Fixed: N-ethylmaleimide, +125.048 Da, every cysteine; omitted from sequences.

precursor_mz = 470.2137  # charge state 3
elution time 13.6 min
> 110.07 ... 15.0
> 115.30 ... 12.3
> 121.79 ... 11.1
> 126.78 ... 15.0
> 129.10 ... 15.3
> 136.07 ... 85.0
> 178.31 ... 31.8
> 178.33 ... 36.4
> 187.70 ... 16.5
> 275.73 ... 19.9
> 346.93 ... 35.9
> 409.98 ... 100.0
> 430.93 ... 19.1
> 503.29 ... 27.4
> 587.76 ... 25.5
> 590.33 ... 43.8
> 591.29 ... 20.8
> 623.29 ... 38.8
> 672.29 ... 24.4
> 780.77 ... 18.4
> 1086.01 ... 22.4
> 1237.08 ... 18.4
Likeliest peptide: YAGHENM(+15.99)SSQIR
Certainty: fairly high
Formula: C57H89N19O21S | Calculated monoisotopic mass: 1407.6201 Da | Precursor error: -0.6 ppm | Share of listed intensity explained: 43% | Cleavages seen: 5 of 11 | Order not shown by the fragments: G3-N6, S9-R12
What each peak is:
* 110.07 = imm(H)
* 136.07 = imm(Y)
* 503.29 = y4
* 587.76 = y10^2+
* 590.33 = y5
* 591.29 = y11-64^2+
* 623.29 = y11^2+
* 672.29 = b6

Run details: The study covers Yarrowia lipolytica and Rhodotorula toruloides. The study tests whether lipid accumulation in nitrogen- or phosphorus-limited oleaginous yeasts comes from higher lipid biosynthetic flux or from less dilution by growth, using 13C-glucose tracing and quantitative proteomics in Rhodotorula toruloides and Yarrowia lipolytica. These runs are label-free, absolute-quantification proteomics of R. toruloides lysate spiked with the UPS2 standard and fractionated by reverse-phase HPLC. The sample: strain: IFO0880; material: cells; method: label-free data-dependent acquisition, Orbitrap Fusion Lumos. Digestion protease: trypsin. How were the ions fragmented? By HCD.